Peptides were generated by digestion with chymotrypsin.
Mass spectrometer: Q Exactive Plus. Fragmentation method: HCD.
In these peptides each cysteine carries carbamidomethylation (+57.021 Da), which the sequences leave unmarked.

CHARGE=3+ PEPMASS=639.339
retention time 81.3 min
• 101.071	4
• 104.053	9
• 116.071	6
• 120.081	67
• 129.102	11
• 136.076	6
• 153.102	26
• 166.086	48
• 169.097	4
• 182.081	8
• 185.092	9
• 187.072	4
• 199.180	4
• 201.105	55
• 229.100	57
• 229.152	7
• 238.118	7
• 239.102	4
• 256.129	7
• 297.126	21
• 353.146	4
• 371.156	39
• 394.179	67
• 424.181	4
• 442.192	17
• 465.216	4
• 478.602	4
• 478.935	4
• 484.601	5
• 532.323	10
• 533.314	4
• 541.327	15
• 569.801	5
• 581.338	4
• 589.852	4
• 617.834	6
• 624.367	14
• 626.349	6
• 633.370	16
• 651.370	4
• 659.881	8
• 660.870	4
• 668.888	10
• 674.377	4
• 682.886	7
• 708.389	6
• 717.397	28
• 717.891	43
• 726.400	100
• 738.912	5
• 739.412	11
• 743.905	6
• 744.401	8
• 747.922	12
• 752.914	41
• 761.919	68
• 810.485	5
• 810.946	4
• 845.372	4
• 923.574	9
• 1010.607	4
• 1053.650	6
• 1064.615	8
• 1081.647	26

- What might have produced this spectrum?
  QGGAKRVIISAPSADAPMF, probability 99%

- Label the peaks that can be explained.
  a1+ = 101.071, Imm-M = 104.053, Imm-F = 120.081, y1+ = 166.086, internal AP = 169.097, internal PS = 185.092, internal AD = 187.072, internal PM-CO = 201.105, internal PM = 229.100, internal SAP-H2O = 238.118, internal SAP = 256.129, y2+ = 297.126, internal PSAD = 371.156, y3+ = 394.179, internal PSADA = 442.192, y4+ = 465.216, b11-H2O++ = 532.323, b11++ = 541.327, b12-NH3++ = 581.338, b12++ = 589.852, b13-H2O++ = 624.367, b13++ = 633.370, b14-H2O++ = 659.881, b14++ = 668.888, b15-H2O++ = 717.397, b15-NH3++ = 717.891, b15++ = 726.400, b16-H2O++ = 752.914, b16++ = 761.919, b9+ = 923.574, b10+ = 1010.607, a11+ = 1053.650, b11-NH3+ = 1064.615, b11+ = 1081.647

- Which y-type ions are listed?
  y1, y2, y3 and y4.

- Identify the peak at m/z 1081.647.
  The peak at m/z 1081.647 is assigned to b11+, which represents the first 11 residues (QGGAKRVIISA), charge 1+.

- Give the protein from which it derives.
  Glyceraldehyde-3-phosphate dehydrogenase (GAPDH, P04406), residues 113 to 131.